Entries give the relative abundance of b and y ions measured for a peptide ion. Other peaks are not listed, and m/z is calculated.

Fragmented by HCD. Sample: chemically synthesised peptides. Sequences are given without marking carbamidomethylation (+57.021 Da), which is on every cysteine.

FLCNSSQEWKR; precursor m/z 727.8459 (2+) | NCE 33
175.119  0.470 (y1)
261.160  0.360 (b2)
303.214  0.060 (y2)
421.190  0.190 (b3)
489.293  0.170 (y3)
597.770  0.700 (y9^2)
618.336  0.100 (y4)
654.312  0.330 (y10^2)
746.394  0.100 (y5)
833.426  0.410 (y6)
920.458  0.610 (y7)
1034.501  0.710 (y8)
1194.532  1.000 (y9)

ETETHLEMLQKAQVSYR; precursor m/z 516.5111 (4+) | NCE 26
175.119  0.103 (y1)
231.098  0.034 (b2)
338.182  0.034 (y2)
364.877  0.034 (y9^3)
425.214  0.310 (y3)
426.240  0.207 (y7^2)
490.270  0.483 (y8^2)
524.283  0.138 (y4)
534.952  0.379 (y13^3)
546.812  0.759 (y9^2)
568.635  0.689 (y14^3)
611.649  0.655 (y15^3)
612.332  1.000 (y10^2)
645.332  0.310 (y16^3)
652.341  0.207 (y5)
676.853  0.172 (y11^2)
723.378  0.241 (y6)
733.395  0.276 (y12^2)
851.473  0.138 (y7)

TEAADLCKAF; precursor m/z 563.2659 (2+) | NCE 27
166.086  0.200 (y1)
231.098  1.000 (b2)
237.123  0.080 (y2)
302.135  0.390 (b3)
365.218  0.160 (y3)
373.172  0.070 (b4)
445.208  0.030 (b8^2)
448.221  0.030 (y8^2)
480.726  0.040 (b9^2)
488.199  0.070 (b5)
525.249  0.200 (y4)
601.283  0.040 (b6)
638.333  0.130 (y5)
753.360  0.250 (y6)
761.313  0.040 (b7)
824.397  0.250 (y7)
889.408  0.030 (b8)
895.434  0.620 (y8)
960.445  0.090 (b9)
1024.477  0.020 (y9)

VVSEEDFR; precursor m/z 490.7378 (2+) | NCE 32
175.119  0.040 (y1)
199.144  0.180 (b2)
286.176  0.010 (b3)
322.187  0.400 (y2)
437.214  0.040 (y3)
566.257  0.100 (y4)
695.299  0.070 (y5)
782.332  1.000 (y6)
881.400  0.110 (y7)

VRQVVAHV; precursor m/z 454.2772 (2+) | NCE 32
118.086  0.060 (y1)
255.145  0.260 (y2)
291.690  0.040 (b5^2)
326.182  0.070 (y3)
384.235  0.040 (b3)
395.738  0.130 (b7^2)
404.743  0.110 (y7^2)
483.304  0.130 (b4)
582.372  0.240 (b5)
653.409  1.000 (b6)
790.468  0.050 (b7)

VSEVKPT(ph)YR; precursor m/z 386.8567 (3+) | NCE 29
175.119  0.660 (y1)
187.108  0.370 (b2)
308.628  0.090 (y4^2)
316.150  0.230 (b3)
338.182  1.000 (y2)
372.676  0.320 (y5^2)
422.210  0.160 (y6^2)
530.247  0.200 (y8^2)
616.249  0.380 (y4)
744.344  0.180 (y5)
843.412  0.100 (y6)

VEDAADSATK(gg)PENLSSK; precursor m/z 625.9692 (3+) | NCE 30
147.113  0.020 (y1)
229.118  0.270 (b2)
234.145  0.040 (y2)
321.177  0.090 (y3)
344.145  0.090 (b3)
387.703  0.070 (y7^2)
415.182  0.020 (b4)
434.261  0.030 (y4)
486.219  0.010 (b5)
508.772  0.090 (y8^2)
548.304  0.070 (y5)
559.296  0.080 (y9^2)
594.815  0.030 (y10^2)
601.246  0.020 (b6)
638.331  0.040 (y11^2)
677.346  0.030 (y6)
695.844  0.070 (y12^2)
731.363  0.070 (y13^2)
766.881  0.070 (y14^2)
774.399  1.000 (y7)
824.395  0.210 (y15^2)
860.363  0.010 (b9)
888.916  0.100 (y16^2)
1016.537  0.140 (y8)
1117.585  0.130 (y9)
1188.622  0.050 (y10)
1275.654  0.040 (y11)
1390.681  0.030 (y12)

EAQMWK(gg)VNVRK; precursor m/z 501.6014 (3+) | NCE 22
147.113  0.050 (y1)
201.087  0.060 (b2)
258.666  0.040 (y4^2)
303.214  0.020 (y2)
308.200  0.080 (y5^2)
329.146  0.050 (b3)
402.282  0.020 (y3)
429.269  0.370 (y6^2)
516.325  0.100 (y4)
522.309  0.870 (y7^2)
587.829  1.000 (y8^2)
615.394  0.080 (y5)
651.859  0.520 (y9^2)
678.846  0.030 (b10^2)
687.377  0.110 (y10^2)

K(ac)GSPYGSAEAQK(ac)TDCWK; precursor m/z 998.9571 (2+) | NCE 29
147.113  0.050 (y1)
228.134  0.380 (b2)
315.166  0.800 (b3)
333.192  0.110 (y2)
412.219  0.030 (b4)
493.223  0.260 (y3)
575.282  0.130 (b5)
608.250  0.190 (y4)
632.304  0.040 (b6)
709.297  0.390 (y5)
719.336  0.040 (b7)
790.373  0.050 (b8)
832.865  0.140 (b15^2)
841.878  1.000 (y14^2)
879.403  0.370 (y6)
885.394  0.240 (y15^2)
919.416  0.040 (b9)
990.453  0.240 (b10)
1007.461  0.170 (y7)
1078.499  0.480 (y8)
1207.541  0.330 (y9)
1278.578  0.320 (y10)
1365.610  0.280 (y11)
1422.632  0.570 (y12)
1585.695  0.140 (y13)
1682.748  0.260 (y14)

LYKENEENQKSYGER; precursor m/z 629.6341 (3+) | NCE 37
175.119  0.200 (y1)
277.155  0.040 (b2)
361.183  0.210 (y3)
524.246  0.350 (y4)
534.292  0.070 (b4)
611.278  1.000 (y5)
792.370  0.040 (b13^2)
805.874  0.090 (y13^2)
906.420  0.030 (b7)
981.475  0.090 (y8)
1353.603  0.060 (y11)
1482.646  0.040 (y12)